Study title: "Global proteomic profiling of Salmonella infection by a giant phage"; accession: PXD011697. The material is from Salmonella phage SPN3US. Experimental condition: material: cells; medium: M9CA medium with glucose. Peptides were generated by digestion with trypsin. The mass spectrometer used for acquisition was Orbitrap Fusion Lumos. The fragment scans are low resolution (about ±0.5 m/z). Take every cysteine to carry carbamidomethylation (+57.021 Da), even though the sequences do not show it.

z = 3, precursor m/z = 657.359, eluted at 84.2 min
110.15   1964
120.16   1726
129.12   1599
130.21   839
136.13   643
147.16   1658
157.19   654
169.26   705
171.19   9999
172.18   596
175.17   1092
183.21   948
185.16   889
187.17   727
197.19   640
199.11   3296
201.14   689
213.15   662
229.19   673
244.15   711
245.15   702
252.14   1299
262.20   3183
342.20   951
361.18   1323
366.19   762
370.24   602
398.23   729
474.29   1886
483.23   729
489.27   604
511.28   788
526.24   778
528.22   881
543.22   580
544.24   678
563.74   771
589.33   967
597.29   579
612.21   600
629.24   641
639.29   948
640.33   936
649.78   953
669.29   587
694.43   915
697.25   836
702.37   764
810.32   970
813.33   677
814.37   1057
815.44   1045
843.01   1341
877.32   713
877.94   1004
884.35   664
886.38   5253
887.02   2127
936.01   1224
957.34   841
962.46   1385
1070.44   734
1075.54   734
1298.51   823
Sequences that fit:
1) VVSGGTE(me)NHLFLLDLVDK (confidence 85%)
PTMs: methylation on E7
Formula: C89H144N22O28
Calculated monoisotopic mass: 1969.0520 Da
Cleavages seen: 13 of 17
Precursor neutral mass: 1969.055 Da
Ion assignments:
m/z 147.16: y1
m/z 262.20: y2
m/z 361.18: y3
m/z 474.29: y4
m/z 589.33: y5
m/z 702.37: y6
m/z 815.44: y7
m/z 962.46: y8
m/z 1075.54: y9
m/z 814.37: y14++
m/z 843.01: y15++
m/z 886.38: y16++
m/z 936.01: y17++
m/z 199.11: b2
m/z 129.12: y1-H2O
m/z 244.15: y2-H2O
m/z 483.23: b6-H2O
m/z 171.19: a2
m/z 877.94: y16-NH3++ or y16-H2O++
m/z 110.15: immonium H
m/z 120.16: immonium F